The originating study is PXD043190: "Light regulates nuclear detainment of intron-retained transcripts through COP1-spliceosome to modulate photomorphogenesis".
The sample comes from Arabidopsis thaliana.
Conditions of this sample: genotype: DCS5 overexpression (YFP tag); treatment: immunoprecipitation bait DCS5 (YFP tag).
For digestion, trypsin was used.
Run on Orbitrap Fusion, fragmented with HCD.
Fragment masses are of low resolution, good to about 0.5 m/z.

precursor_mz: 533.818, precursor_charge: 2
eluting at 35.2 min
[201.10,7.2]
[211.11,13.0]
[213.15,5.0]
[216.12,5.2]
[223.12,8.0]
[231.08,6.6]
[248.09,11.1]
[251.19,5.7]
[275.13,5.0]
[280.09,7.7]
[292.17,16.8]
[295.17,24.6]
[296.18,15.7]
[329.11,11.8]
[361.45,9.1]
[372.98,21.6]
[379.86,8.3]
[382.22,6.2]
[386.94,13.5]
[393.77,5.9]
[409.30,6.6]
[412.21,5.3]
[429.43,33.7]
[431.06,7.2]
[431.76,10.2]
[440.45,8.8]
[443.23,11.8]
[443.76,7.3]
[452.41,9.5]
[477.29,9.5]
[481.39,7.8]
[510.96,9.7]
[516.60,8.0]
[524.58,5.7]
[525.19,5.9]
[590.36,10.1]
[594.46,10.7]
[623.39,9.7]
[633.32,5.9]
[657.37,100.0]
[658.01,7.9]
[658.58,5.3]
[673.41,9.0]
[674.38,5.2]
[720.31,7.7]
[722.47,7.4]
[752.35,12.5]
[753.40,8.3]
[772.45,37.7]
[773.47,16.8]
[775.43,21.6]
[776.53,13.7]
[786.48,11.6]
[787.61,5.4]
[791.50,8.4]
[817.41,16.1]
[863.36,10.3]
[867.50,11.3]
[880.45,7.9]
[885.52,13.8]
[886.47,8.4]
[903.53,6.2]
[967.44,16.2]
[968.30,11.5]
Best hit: YKGKPVVLY [0.99]
Elemental formula: C53H83N11O12
Calculated mass: 1065.6223 Da
Share of listed intensity explained: 28%
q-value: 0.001
Cleavage: one end was not made by the enzyme
Peak assignments:
b7	772.45
y2	295.17
y7	775.43
b2	292.17
b7 13C	773.47
b8	885.52
y7 13C	776.53
b8-H2O	867.50
y5	590.36
y8^2+	452.41
b4	477.29
b6	673.41
b8 13C	886.47
y8	903.53
b6 13C	674.38
b2-NH3	275.13